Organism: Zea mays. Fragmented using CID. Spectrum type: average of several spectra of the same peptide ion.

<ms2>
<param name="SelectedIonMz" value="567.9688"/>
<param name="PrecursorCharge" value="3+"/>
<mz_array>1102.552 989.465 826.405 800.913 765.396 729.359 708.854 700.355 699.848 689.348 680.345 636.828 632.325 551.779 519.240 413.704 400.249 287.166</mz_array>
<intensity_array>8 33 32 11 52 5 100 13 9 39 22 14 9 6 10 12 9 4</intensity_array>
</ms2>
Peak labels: 519.240 = y5+ | 632.325 = y6+ +I | 689.348 = y7+ +G | 826.405 = y8+ +H | 413.704 = y8++ | 989.465 = y9+ +Y | 1102.552 = y10+ +I | 551.779 = y10++ | 636.828 = y12++ +GL | 680.345 = y13++ +S | 708.854 = y14++ +G | 765.396 = y15++ +I | 800.913 = y16++ +A | 700.355 = b14++ | 699.848 = y14-H2O++
Sequence: TAIGSGLIYHGISEGAR (99%)
Matched intensity: 95%
Backbone bonds with an ion: 12 of 16